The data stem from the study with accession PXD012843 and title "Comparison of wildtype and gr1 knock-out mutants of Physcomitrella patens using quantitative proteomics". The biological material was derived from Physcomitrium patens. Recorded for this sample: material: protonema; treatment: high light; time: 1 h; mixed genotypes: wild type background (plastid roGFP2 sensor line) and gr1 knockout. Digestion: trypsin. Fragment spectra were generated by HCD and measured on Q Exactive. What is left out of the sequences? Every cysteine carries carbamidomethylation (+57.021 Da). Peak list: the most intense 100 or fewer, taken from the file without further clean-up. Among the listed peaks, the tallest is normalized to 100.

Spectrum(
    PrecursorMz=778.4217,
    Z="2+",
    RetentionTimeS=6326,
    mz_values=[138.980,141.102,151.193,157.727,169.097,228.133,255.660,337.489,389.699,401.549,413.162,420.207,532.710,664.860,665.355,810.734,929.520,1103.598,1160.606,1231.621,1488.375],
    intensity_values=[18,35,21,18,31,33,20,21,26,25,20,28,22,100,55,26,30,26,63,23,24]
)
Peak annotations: y4 420.207, y9 929.520, y11 1103.598, y12 1160.606, y14²⁺ 664.860, b2 228.133, internal-PA-CO 141.102, internal-PA 169.097
Proposed peptide: LNPAGSSPTLVVGSEK (prob. 0.90)
Modifications: none; Elemental formula: C67H114N18O24; Mass error: +2.3 ppm; Intensity explained: 52%; Bonds covered: 5 of 15; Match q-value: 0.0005; Precursor neutral mass: 1554.829 Da